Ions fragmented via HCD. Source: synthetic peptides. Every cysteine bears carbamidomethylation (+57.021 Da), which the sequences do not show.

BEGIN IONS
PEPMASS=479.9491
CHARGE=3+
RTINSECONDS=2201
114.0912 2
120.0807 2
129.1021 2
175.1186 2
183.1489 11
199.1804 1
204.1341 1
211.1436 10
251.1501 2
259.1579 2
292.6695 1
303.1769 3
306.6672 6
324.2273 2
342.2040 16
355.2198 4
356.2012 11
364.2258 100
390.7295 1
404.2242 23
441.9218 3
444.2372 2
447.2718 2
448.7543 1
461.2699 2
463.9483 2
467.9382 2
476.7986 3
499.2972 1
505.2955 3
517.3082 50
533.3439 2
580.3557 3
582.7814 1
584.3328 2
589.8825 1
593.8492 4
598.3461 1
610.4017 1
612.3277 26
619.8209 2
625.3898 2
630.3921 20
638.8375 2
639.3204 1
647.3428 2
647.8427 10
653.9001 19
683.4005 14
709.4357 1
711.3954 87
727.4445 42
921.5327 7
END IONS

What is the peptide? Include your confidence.
MGVRPAVPLLTQR
Estimated confidence: confident
Runners-up: n/a

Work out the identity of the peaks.
y1+ 175.1186
y2+ 303.1769
y3+ 404.2242
y4+ 517.3082
y4++ 259.1579
y5+ 630.3921
y6+ 727.4445
y6++ 364.2258
y11++ 625.3898
y12++ 653.9001
b4+ 444.2372
b6+ 612.3277
b6++ 306.6672
b7+ 711.3954
b7++ 356.2012
b9+ 921.5327
b9++ 461.2699
y4-H2O+ 499.2972
y6-H2O+ 709.4357
y6-H2O++ 355.2198
a6+ 584.3328
a7+ 683.4005
internal PL-CO 183.1489
internal PL 211.1436
internal PLL 324.2273

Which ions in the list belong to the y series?
y1, y2, y3, y4, y5, y6, y11 and y12.

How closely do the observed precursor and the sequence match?
Theory gives m/z 479.9501; the error is then -2.2 ppm.

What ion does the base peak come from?
The ion y6++ gives the peak at m/z 364.2258; it corresponds to the last 6 residues (PLLTQR), charge 2+.